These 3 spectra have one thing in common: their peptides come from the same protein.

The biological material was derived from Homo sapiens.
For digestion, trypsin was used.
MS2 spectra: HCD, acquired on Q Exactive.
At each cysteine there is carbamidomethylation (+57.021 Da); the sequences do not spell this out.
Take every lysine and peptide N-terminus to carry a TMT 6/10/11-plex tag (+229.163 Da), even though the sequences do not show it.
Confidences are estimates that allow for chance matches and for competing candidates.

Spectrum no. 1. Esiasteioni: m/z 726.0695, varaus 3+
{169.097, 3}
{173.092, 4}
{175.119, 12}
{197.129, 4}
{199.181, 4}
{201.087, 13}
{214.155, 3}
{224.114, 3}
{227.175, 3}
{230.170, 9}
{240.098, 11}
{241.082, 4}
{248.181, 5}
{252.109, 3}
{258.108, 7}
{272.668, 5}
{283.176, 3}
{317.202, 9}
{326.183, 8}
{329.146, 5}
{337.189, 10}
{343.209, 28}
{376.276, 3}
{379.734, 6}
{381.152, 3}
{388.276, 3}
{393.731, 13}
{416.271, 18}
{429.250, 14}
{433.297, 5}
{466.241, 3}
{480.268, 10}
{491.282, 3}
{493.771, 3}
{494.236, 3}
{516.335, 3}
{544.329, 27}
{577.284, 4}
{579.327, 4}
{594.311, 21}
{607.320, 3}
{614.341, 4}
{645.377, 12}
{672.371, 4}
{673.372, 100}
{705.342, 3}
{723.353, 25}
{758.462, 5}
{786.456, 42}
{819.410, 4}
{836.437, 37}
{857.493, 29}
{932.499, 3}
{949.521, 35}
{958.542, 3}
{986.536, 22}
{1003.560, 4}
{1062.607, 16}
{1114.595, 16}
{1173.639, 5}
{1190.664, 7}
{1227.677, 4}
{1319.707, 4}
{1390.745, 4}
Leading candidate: SVQEIAEQLLLENHPAR
P(correct): 99%
Assigned peaks:
ion	m/z
y1	175.119
y3	343.209
y4	480.268
y5	594.311
y6	723.353
y7	836.437
y8	949.521
y9	1062.607
y10	1190.664
y11	1319.707
y12	1390.745
b1	317.202
b2	416.271
b3	544.329
b4	673.372
b5	786.456
b6	857.493
b7	986.536
b8	1114.595
b9	1227.677
y3-17	326.183
y5-17	577.284
y6-18	705.342
y7-17	819.410
y8-17	932.499
y10-17	1173.639
a2	388.276
a3	516.335
a4	645.377
a5	758.462
a7	958.542
PA internal	169.097
AE-28 internal	173.092
LL-28 internal	199.181
AE internal	201.087
NH-28 internal	224.114
LL internal	227.175
QE-18 internal	240.098
NH internal	252.109
QE internal	258.108
AEQ internal	329.146
ENH internal	381.152
LENH internal	494.236
cleaved tag	230.170

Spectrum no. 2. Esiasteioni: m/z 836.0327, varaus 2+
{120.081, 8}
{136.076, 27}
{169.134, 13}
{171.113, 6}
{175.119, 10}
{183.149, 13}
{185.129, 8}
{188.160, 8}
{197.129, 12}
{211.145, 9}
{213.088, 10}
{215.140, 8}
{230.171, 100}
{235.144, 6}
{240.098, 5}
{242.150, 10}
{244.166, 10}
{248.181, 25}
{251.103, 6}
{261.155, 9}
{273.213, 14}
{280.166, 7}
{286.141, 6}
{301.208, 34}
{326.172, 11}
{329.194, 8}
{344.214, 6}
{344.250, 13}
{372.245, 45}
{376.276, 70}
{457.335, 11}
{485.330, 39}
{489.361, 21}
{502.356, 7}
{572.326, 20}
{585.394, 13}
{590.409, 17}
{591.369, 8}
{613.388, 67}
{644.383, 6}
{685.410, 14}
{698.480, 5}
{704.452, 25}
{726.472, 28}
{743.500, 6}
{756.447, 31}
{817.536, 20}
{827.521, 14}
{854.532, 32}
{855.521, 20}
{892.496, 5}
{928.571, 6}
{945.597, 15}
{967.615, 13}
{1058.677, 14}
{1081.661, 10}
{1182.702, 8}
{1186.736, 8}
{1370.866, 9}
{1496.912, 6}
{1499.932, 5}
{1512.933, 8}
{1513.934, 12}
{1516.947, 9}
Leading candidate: AALQLQLNTIK
P(correct): 99%
Assigned peaks:
ion	m/z
y1	376.276
y2	489.361
y3	590.409
y4	704.452
y5	817.536
y6	945.597
y7	1058.677
y8	1186.736
y10	1370.866
b1	301.208
b2	372.245
b3	485.330
b4	613.388
b5	726.472
b6	854.532
b7	967.615
b8	1081.661
b9	1182.702
y6-17	928.571
a1	273.213
a2	344.250
a3	457.335
a4	585.394
a5	698.480
parent-17^2	827.521
AL internal	185.129
TI-18 internal	197.129
TI internal	215.140
LQ internal	242.150
cleaved tag	230.171

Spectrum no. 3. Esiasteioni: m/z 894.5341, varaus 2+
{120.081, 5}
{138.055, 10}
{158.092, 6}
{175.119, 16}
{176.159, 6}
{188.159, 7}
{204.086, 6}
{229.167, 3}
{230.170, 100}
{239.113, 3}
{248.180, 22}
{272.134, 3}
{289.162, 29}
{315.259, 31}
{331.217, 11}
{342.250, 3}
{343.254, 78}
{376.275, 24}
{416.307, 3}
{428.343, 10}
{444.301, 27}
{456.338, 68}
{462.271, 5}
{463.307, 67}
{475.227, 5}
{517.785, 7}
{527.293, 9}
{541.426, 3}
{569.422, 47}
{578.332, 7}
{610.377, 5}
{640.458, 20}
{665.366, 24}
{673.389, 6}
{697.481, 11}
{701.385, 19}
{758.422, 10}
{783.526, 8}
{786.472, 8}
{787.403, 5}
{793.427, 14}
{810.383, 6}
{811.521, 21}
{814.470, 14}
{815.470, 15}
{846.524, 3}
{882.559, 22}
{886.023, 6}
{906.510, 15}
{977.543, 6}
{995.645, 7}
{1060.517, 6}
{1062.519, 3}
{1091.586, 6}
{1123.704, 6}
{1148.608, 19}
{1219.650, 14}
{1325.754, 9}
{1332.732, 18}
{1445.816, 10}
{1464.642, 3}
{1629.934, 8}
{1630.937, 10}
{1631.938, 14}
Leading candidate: LILAGNALQSDSK
P(correct): 99%
Assigned peaks:
ion	m/z
y1	376.275
y2	463.307
y3	578.332
y4	665.366
y5	793.427
y6	906.510
y7	977.543
y8	1091.586
y9	1148.608
y10	1219.650
y11	1332.732
y12	1445.816
b1	343.254
b2	456.338
b3	569.422
b4	640.458
b5	697.481
b6	811.521
b7	882.559
b8	995.645
b9	1123.704
b11	1325.754
a1	315.259
a2	428.343
a3	541.426
a6	783.526
parent-17^2	886.023
cleaved tag	230.170

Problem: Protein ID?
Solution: Dystonin (DST, Q03001).